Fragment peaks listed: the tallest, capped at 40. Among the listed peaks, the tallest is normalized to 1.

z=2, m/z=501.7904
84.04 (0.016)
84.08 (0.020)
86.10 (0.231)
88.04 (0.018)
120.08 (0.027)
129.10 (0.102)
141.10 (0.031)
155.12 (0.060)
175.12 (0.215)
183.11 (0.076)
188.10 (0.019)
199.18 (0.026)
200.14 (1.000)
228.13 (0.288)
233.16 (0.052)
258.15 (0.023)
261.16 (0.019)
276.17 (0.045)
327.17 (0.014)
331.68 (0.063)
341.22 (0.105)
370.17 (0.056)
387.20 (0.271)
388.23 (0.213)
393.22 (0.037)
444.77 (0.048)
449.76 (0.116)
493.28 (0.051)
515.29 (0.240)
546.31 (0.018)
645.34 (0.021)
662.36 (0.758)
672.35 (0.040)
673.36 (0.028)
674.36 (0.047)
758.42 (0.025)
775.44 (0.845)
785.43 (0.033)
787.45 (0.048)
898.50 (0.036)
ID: NIIFKPDR (confident)
Modified residues: none; Formula: C46H75N13O12; Monoisotopic mass: 1001.5658 Da; Precursor mass error: +0.4 ppm; Share of listed intensity explained: 86%; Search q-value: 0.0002; Protein: Cyanobacterial aminoacyl-tRNA synthetase CAAD domain-containing protein (KIW84_030058, A0A9D4XS07); Organism: Pisum sativum
Fragment ions: 200.14 -> a2 | 775.44 -> y6 | 662.36 -> y5 | 228.13 -> b2 | 387.20 -> y3 | 515.29 -> y4 | 86.10 -> immonium L/I | 175.12 -> y1 | 388.23 -> y6^2+ | 341.22 -> b3 | 331.68 -> y5^2+ | 370.17 -> y3-NH3 | 233.16 -> int. IF-CO | 493.28 -> precursor-NH3^2+ | 444.77 -> y7^2+ | 276.17 -> int. FK | 120.08 -> immonium F | 758.42 -> y6-NH3 | 258.15 -> y4^2+ | 645.34 -> y5-NH3 | 84.08 -> immonium K-NH3 | 261.16 -> int. IF | 88.04 -> immonium D

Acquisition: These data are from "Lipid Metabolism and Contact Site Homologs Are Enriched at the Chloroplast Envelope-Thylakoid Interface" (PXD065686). Sampled organism(s): Lathyrus oleraceus. Sample details: material: chloroplast membrane fraction; extract: sucrose gradient membrane fraction, in-gel tryptic digest. The protein sample was treated with trypsin for digestion. These spectra were measured on Orbitrap Eclipse.